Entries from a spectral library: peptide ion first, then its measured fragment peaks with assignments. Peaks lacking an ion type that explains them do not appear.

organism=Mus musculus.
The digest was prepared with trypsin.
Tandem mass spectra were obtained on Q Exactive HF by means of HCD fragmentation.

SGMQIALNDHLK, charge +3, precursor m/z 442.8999
101.071;27 [Q immonium]
104.053;100 [M immonium]
110.072;41 [H immonium]
117.066;19 [a2]
129.102;82 [y1-H2O]
130.086;47 [y1-NH3]
145.061;17 [b2]
147.113;71 [y1]
260.197;12 [y2]
276.102;10 [b3]
317.128;11 [internal-GMQ]
397.257;14 [y3]
404.158;14 [b4]
405.728;9 [y7++]
480.218;10 [internal-LNDH]
512.285;10 [y4]
517.789;17 [y9-NH3++]
626.322;30 [y5]
739.411;31 [y6]
810.449;42 [y7]
923.537;14 [y8]
Assignment confidence: 99%

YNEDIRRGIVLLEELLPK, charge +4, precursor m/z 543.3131
101.108;2 [K immonium]
102.055;27 [E immonium]
129.102;14 [y1-H2O]
130.086;4 [y1-NH3]
136.076;47 [Y immonium]
147.113;14 [y1]
215.139;4 [internal-LE-CO]
226.155;14 [y2-H2O]
243.135;5 [internal-LE]
244.166;100 [y2]
259.093;4 [internal-EE]
278.113;5 [b2]
354.166;4 [internal-LEE-H2O]
357.250;13 [y3]
372.176;6 [internal-LEE]
470.337;8 [y4]
485.264;3 [internal-LLEE]
550.356;9 [y14+++]
550.690;11 [y14+++ isotope]
559.292;12 [b9++]
581.366;3 [y5-H2O]
599.377;16 [y5]
600.307;3 [b10-NH3++]
608.827;52 [b10++]
656.855;7 [b11-NH3++]
665.369;78 [b11++]
669.725;14 [y17+++]
710.410;6 [y6-H2O]
713.394;4 [b12-NH3++]
721.910;33 [b12++]
728.420;18 [y6]
786.432;26 [b13++]
841.499;5 [y7]
850.953;25 [b14++]
907.497;5 [b15++]
Assignment confidence: 99%

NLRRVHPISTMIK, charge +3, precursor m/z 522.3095
104.053;16 [M immonium]
110.071;4 [H immonium]
129.102;36 [y1-H2O]
130.086;42 [y1-NH3]
147.113;54 [y1]
242.185;1 [y2-H2O]
260.197;13 [y2]
320.207;1 [b5++]
366.225;3 [b3-H2O]
380.224;3 [b6-NH3++]
388.737;5 [b6++]
395.230;3 [y7++]
485.290;3 [b8-NH3++]
493.802;3 [b8++]
516.308;3 [p-H2O+++]
516.635;21 [p-NH3+++]
528.315;4 [b9-H2O++]
537.319;5 [b9++]
578.837;21 [b10-H2O++]
587.845;44 [b10++]
644.361;7 [b11-H2O++]
644.856;9 [b11-NH3++]
653.365;100 [b11++]
701.398;1 [b12-NH3++]
709.908;29 [b12++]
759.435;4 [b6-NH3]
776.467;1 [b6]
789.451;3 [y7]
Assignment confidence: 99%

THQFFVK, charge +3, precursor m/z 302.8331
101.072;1 [Q immonium]
110.071;7 [H immonium]
120.081;100 [F immonium]
129.102;33 [y1-H2O]
130.086;27 [y1-NH3]
147.113;42 [y1]
197.128;6 [y3++]
221.102;3 [b2-H2O]
228.171;3 [y2-H2O]
239.114;21 [b2]
246.181;16 [y2]
349.159;1 [b3-H2O]
367.173;15 [b3]
393.249;6 [y3]
486.248;1 [a4]
497.216;5 [b4-NH3]
514.244;4 [b4]
Assignment confidence: 95%